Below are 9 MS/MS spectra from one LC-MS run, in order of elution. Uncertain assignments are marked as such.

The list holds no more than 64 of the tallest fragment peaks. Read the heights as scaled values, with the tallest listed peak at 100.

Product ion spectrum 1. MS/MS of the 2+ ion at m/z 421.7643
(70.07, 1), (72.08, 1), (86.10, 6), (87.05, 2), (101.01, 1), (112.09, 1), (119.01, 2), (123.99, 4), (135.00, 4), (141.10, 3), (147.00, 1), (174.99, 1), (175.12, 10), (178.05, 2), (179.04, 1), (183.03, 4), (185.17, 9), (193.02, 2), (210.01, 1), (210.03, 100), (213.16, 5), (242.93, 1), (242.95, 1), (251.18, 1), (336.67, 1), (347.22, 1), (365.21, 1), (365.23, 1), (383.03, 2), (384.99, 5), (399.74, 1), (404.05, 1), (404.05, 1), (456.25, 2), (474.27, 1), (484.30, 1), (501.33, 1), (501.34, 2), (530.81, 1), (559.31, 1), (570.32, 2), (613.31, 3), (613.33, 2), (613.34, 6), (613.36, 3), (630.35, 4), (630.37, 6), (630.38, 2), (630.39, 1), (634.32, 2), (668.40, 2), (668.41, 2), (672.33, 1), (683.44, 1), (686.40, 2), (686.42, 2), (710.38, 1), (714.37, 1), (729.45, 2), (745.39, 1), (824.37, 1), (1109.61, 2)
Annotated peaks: 175.12 (y1 +R) | 501.33 (y4 +AVR) | 630.37 (y5 +E) | 729.45 (y6 +V) | 365.21 (y6^2) | 213.16 (b2 +LV) | 668.41 (b6) | 484.30 (y4-NH3) | 613.34 (y5-NH3) | 185.17 (a2) | 72.08 (Imm-V) | 86.10 (Imm-L/I)
Shortlist:
#1 LVEAVRR: low

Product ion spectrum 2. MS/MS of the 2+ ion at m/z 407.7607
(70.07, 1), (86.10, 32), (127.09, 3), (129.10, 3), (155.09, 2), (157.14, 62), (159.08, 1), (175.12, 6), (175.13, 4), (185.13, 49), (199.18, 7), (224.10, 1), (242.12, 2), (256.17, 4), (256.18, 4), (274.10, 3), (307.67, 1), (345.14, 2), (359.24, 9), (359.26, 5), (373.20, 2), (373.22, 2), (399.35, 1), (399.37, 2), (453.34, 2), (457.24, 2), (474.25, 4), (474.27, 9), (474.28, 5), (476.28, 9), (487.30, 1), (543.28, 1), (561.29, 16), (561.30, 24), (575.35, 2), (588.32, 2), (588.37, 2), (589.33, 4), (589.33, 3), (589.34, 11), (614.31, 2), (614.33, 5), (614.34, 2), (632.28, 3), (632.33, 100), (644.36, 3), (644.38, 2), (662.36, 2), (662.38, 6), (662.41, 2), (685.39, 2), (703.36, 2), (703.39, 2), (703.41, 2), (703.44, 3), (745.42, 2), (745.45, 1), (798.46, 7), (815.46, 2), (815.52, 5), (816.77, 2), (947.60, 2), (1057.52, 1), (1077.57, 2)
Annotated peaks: no assignments
Shortlist: no reliable match

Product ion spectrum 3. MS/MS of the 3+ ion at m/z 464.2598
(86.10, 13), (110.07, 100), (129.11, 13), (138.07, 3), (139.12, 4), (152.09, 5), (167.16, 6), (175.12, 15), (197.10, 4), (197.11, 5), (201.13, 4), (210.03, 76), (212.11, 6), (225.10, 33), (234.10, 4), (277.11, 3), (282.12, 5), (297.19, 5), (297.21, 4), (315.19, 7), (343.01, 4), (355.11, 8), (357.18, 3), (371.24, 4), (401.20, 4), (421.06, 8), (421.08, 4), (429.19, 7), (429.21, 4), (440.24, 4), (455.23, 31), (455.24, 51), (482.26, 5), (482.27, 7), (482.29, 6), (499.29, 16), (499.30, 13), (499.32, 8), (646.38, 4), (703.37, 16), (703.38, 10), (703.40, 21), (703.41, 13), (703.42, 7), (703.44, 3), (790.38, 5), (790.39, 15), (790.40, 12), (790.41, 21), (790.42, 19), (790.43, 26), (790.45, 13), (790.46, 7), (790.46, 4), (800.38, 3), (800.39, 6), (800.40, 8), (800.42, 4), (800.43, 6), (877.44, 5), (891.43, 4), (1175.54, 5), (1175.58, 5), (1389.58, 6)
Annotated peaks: no assignments
Shortlist: no confident match

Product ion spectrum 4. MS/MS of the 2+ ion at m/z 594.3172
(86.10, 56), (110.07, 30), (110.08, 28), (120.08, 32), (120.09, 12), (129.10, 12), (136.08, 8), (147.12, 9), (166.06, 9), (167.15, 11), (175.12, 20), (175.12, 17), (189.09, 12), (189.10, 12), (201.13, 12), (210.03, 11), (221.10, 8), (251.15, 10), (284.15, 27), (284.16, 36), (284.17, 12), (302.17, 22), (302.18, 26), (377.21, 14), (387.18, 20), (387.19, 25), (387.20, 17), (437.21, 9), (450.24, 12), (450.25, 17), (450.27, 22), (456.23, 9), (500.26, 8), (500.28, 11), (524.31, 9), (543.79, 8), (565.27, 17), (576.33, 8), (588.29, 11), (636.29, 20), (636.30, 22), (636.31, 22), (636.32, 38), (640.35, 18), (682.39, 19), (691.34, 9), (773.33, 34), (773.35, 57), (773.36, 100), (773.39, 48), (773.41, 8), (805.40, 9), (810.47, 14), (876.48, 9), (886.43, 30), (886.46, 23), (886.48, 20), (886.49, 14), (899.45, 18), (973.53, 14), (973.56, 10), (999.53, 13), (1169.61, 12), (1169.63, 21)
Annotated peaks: 456.23 (y4) | 640.35 (y6 +AI) | 810.47 (y8 +GI) | 973.53 (y9 +Y) | 86.10 (Imm-L/I) | 110.07 (Imm-H)
Shortlist:
#1 VDYGIAIGSHR: low

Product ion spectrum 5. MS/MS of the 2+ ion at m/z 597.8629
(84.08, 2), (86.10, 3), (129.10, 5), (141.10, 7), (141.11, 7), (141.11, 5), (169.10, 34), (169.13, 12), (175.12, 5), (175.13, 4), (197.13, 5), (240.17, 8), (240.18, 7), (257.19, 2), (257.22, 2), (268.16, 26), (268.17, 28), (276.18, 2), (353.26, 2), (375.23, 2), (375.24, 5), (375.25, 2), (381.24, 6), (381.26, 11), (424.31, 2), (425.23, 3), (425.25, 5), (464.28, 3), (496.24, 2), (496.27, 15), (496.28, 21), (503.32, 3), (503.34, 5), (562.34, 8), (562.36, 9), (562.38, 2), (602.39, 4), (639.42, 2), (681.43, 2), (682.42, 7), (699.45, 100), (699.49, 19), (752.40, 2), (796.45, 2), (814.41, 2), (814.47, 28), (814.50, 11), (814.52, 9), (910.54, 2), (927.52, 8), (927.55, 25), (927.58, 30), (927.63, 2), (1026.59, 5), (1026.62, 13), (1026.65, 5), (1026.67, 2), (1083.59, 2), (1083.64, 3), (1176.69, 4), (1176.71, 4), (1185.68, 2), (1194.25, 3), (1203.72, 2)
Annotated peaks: no assignments
Shortlist: none found

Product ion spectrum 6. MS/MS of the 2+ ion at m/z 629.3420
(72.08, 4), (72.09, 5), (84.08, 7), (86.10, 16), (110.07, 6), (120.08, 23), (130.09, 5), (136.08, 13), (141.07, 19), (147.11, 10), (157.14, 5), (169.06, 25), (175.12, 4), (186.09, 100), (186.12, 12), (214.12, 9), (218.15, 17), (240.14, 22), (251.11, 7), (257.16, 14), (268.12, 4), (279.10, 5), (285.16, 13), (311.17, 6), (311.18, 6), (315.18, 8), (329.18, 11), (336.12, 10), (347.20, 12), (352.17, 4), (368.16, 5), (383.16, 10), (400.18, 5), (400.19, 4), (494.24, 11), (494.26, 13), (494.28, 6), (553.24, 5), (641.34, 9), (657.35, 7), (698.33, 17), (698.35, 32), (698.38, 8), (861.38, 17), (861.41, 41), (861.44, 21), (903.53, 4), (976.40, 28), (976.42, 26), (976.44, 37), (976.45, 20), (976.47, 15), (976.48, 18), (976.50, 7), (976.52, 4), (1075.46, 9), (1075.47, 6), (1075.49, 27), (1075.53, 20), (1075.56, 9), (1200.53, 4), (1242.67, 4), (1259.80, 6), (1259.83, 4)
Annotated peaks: no assignments
Shortlist: unassigned

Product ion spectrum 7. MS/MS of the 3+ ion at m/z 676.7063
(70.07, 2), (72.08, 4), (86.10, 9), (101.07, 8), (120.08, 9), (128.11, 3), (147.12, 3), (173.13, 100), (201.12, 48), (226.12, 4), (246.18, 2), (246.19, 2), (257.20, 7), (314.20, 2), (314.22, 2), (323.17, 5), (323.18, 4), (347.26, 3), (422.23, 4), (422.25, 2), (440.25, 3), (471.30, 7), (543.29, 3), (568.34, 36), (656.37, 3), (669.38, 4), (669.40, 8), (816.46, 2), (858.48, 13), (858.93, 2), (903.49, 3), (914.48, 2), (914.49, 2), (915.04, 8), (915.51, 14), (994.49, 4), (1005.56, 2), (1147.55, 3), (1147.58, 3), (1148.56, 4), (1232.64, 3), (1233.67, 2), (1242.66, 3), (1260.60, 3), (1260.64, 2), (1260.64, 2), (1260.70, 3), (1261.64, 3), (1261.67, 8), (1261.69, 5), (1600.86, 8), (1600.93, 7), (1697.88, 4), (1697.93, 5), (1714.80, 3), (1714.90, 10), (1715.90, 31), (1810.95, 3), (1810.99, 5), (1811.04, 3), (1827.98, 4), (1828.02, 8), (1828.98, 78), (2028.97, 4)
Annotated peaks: no assignments
Shortlist: no confident match

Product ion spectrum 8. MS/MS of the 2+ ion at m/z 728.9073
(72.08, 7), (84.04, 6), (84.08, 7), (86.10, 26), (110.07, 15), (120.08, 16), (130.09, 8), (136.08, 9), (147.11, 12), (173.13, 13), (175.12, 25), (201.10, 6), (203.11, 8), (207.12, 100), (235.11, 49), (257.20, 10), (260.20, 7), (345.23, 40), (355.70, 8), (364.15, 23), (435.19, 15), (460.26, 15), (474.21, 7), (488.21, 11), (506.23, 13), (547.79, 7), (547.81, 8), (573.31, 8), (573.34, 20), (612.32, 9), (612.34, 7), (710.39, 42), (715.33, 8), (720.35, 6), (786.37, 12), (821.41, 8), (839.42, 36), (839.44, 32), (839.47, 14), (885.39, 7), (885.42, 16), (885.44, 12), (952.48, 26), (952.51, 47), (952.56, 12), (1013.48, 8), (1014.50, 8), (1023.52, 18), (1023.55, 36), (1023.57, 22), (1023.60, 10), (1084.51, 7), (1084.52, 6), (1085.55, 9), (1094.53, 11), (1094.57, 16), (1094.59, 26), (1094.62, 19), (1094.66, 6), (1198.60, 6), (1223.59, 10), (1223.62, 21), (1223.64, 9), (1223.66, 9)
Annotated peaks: 147.11 (y1 +K) | 260.20 (y2 +L) | 715.33 (b6) | 786.37 (b7 +A) | 885.44 (b8 +V) | 1013.48 (b9 +Q) | 1084.52 (b10 +A) | 130.09 (y1-NH3) | 72.08 (Imm-V) | 84.04 (Imm-Q-NH3) | 86.10 (Imm-L/I)
Shortlist:
#1 SRDDLQAVQALLK: medium

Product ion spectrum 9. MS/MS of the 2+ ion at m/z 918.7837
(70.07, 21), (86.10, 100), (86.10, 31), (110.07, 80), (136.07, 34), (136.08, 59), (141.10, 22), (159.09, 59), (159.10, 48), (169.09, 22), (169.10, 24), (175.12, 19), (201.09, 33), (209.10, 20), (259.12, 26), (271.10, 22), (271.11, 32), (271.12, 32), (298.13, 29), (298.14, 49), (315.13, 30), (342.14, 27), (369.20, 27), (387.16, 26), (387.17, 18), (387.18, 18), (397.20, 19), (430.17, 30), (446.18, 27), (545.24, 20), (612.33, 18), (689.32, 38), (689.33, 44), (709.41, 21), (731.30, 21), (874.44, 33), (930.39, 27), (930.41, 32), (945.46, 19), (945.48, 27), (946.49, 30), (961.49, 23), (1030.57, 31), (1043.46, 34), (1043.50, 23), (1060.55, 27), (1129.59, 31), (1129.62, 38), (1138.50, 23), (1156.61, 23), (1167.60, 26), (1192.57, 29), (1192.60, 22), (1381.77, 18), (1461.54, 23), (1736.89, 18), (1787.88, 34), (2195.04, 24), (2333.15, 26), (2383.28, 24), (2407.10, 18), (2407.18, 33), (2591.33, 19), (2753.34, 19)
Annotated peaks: no assignments
Shortlist: unassigned

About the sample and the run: The sample under study is from Streptomyces globisporus. Streptomyces isolates from the rhizosphere of wild medicinal plants are screened for novel bioactive compounds, with shotgun proteomics used to support discovery and characterization. Isolates were grown in ISP-4 broth for three days and their intracellular proteins were profiled. Mycelium sonicated in ammonium bicarbonate, TCA/acetone precipitation, DTT reduction, iodoacetamide alkylation, trypsin/LysC digestion; microflow C18 LC (90 min gradient) on a TripleTOF 5600, positive ESI, data-dependent acquisition. Sample details: material: mycelium; setting: rhizosphere isolate of wild medicinal plants; medium: ISP-4 broth; time: 3 days growth; extract: intracellular proteins, tryptic digest. Proteolytic enzyme: trypsin. Instrument of acquisition: TripleTOF 5600.